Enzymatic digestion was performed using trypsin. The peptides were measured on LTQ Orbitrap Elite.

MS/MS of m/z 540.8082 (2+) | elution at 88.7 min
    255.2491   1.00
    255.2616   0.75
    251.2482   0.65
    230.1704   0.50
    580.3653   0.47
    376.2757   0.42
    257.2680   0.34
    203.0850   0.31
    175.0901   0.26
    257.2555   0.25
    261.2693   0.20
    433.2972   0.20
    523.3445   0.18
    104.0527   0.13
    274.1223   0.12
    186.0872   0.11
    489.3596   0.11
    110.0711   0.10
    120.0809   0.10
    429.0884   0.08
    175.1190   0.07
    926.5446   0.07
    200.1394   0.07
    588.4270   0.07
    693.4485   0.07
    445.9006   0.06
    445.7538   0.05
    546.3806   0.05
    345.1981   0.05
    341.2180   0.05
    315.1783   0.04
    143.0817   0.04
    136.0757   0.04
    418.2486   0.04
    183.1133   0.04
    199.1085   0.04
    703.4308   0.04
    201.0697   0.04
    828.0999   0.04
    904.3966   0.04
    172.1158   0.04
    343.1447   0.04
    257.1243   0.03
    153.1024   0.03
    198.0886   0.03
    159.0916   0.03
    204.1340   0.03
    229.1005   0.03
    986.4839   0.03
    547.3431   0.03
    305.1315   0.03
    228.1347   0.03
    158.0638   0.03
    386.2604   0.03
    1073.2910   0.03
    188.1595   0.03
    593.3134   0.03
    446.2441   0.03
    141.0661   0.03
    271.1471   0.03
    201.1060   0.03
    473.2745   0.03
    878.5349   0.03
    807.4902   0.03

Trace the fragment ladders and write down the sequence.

The precursor at m/z 540.8082 with charge 2+ has a neutral mass of 1079.602 Da.

y series (read from the C-terminus; start 19.018, water plus a proton):
y1 376.2757: +357.2579 = K(+229.16)
y2 523.3445: +147.0688 = F
y3 580.3653: +57.0208 = G
y4 693.4485: +113.0832 = L/I
y5 807.4902: +114.0417 = N
y6 878.5349: +71.0447 = A
Beyond the last y ion, up to the whole peptide (MH+): 202.07 = a gap that may be A + M, or D + S (this step gives no order)

We read the b series from the N-terminus, starting from a proton (1.007):
b2 203.0850: +202.0777 = a gap that may be A + M, or D + S, or T + T (this step gives no order)
b3 274.1223: +71.0373 = A

Sequence with mass gaps: [202.0777]ANLGFK[TMT6plex]. L is written for L/I.

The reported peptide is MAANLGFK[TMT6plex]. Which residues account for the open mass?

202.0777: MA, 202.078 by calculation
The peptide's calculated mass is 1079.600 Da.

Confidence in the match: 99%
Labelled peaks: 104.0527 imm. M, 120.0809 imm. F, 175.0901 a2, 203.0850 b2, 230.1704 tag ion, 257.1243 internal AAN, 274.1223 b3, 376.2757 y1, 523.3445 y2, 580.3653 y3, 693.4485 y4, 807.4902 y5, 878.5349 y6